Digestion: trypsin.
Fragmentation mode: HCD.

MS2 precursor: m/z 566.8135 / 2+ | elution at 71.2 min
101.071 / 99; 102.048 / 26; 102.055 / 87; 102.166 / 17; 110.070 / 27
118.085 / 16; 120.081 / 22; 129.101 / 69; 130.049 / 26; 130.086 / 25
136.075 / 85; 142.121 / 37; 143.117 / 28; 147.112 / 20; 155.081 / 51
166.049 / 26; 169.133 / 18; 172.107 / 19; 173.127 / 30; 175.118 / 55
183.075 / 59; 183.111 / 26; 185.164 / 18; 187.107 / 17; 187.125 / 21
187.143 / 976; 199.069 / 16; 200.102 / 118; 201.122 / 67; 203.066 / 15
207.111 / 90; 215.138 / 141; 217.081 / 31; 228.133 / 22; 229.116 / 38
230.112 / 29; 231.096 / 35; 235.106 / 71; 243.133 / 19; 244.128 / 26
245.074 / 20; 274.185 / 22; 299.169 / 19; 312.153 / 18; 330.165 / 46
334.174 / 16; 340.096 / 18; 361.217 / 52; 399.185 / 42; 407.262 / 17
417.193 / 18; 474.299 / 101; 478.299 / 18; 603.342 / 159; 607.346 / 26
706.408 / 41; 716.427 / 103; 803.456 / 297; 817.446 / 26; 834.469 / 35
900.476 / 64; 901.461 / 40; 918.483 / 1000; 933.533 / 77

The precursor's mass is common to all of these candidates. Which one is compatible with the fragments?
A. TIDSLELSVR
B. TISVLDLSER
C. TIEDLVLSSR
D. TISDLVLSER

A = TIDSLELSVR.

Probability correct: 99%
Assigned peaks: 102.055 Imm-E, 173.127 int. SL-CO, 175.118 y1, 183.111 int. SL-H2O, 187.107 int. SV, 187.143 a2, 201.122 int. SL, 203.066 int. DS, 215.138 b2, 229.116 int. ID, 243.133 int. LE, 274.185 y2, 312.153 b3-H2O, 330.165 b3, 361.217 y3, 399.185 b4-H2O, 417.193 b4, 474.299 y4, 603.342 y5, 716.427 y6, 803.456 y7, 900.476 y8-H2O, 901.461 y8-NH3, 918.483 y8